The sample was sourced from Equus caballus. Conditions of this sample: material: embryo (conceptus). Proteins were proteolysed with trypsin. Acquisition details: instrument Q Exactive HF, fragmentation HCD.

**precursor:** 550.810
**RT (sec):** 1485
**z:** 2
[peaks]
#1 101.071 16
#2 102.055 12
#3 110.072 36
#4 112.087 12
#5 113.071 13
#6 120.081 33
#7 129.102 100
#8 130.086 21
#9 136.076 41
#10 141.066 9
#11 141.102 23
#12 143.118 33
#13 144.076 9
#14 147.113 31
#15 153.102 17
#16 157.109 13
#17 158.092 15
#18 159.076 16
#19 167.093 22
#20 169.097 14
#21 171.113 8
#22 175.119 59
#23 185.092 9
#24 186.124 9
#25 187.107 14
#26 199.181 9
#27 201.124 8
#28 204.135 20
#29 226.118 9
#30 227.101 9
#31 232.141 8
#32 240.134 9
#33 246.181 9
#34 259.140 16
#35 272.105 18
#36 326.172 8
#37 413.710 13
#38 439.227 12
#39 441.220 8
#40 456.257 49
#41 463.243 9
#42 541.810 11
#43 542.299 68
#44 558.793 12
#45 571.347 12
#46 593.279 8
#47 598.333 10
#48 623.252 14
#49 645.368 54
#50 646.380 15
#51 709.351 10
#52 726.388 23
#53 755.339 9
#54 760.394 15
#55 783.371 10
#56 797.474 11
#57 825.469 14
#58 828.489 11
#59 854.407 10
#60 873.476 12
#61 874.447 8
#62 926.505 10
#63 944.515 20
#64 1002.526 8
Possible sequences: {"RALDAAAGVTR": "very strong"}
Modifications: none
Formula: C45H81N17O15
Intensity explained: 34%
Neutral mass: 1099.605 Da
Residues whose order the peaks leave open: A7-G8, V9-T10
Fragment annotation: 112.087 is imm R-17 | 157.109 is y1-18 | 158.092 is y1-17 | 175.119 is y1 | 259.140 is y2-17 | 439.227 is b4-17 | 456.257 is b4 | 541.810 is precursor-18^2 | 542.299 is precursor-17^2 | 598.333 is b6 | 645.368 is y7 | 726.388 is b8 | 760.394 is y8 | 873.476 is y9 | 926.505 is b10 | 944.515 is y10